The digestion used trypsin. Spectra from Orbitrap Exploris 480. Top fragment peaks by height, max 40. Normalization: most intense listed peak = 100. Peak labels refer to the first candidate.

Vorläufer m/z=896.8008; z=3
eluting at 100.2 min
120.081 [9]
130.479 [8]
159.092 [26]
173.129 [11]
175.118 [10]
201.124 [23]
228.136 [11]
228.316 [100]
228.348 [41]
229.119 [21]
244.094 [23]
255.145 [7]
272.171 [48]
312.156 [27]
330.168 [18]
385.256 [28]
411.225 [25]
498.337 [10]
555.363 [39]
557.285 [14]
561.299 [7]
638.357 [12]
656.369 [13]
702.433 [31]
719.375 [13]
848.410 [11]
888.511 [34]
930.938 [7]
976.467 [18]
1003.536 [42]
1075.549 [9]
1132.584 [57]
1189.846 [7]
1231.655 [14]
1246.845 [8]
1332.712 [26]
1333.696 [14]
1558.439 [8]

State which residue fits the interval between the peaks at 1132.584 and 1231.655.
The observed gap, 99.071, agrees with the residue mass of valine (V), 99.068.

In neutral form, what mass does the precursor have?
2687.381 Da, i.e. (m/z − 1.00728) × 3.

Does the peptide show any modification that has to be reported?
No, none to report.

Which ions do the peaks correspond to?
| m/z | ion |
|---|---|
| 1132.584 | y9+ |
| 272.171 | y2+ |
| 1003.536 | y8+ |
| 555.363 | y5+ |
| 888.511 | y7+ |
| 702.433 | y6+ |
| 385.256 | y3+ |
| 312.156 | b3-H2O+ |
| 159.092 | immonium W |
| 1332.712 | y11+ |
| 411.225 | b4-H2O+ |
| 201.124 | a2+ |
| 229.119 | b2+ |
| 330.168 | b3+ |
| 1231.655 | y10+ |
| 557.285 | b5+ |
| 656.369 | b6+ |
| 638.357 | b6-H2O+ |
| 228.136 | int. VQ |
| 498.337 | y4+ |
| 175.118 | y1+ |
| 120.081 | immonium F |
| 255.145 | y2-NH3+ |

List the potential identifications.
DLTVQVLGQTDSVTVEDWFGIIPR
Match confidence: 99%

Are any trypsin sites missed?
No site was missed.

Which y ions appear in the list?
y1, y2, y3, y4, y5, y6, y7, y8, y9, y10 and y11.